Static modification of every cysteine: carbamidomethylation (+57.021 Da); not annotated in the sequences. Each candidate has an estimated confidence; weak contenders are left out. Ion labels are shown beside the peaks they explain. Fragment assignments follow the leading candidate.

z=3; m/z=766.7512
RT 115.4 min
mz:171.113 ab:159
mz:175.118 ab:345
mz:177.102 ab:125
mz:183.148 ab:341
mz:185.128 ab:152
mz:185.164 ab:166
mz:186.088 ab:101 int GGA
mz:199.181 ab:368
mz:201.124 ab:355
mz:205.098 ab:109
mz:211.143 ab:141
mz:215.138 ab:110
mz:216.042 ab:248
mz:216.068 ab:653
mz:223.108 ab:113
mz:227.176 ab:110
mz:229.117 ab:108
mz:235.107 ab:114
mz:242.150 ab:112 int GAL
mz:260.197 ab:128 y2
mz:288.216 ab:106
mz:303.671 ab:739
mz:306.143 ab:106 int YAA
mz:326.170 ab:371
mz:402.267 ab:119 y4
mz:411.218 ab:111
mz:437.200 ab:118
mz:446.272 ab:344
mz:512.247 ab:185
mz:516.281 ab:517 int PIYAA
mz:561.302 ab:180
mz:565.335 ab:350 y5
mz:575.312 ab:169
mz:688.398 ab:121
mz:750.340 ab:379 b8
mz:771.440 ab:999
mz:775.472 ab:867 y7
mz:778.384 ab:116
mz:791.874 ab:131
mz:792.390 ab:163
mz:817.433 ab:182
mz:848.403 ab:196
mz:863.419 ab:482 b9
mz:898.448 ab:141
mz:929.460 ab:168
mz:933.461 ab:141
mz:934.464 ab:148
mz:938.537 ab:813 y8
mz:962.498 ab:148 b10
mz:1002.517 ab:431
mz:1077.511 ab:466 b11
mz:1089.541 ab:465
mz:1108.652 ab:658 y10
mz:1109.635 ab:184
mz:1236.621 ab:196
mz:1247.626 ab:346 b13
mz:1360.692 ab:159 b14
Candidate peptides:
  SDKFSGGALVDLGIYPIYAAIK (high, 99%)
Molecular formula: C108H168N24O31; Calculated mass: 2297.2307 Da; Precursor mass error: +0.5 ppm; Source protein: Gfo/Idh/MocA family oxidoreductase (IGS65_001655, A0AAX1K433); Protein's organism: Streptococcus mutans; Peptide ends: one end was not made by the enzyme; Residues the ladder does not order: S1-A8, P16-I17, I21-K22

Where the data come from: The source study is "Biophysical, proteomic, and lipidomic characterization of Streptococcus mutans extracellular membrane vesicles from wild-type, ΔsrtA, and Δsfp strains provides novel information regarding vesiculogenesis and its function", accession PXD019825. The biological source of the sample is Streptococcus mutans serotype C. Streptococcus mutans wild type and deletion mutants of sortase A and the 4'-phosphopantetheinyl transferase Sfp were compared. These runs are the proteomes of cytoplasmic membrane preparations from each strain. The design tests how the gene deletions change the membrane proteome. Sample details: material: cytoplasmic membrane; medium: Terleckyj defined medium; genotype: wild type. Peptides were produced with trypsin as the protease. For these measurements the instrument was Q Exactive HF.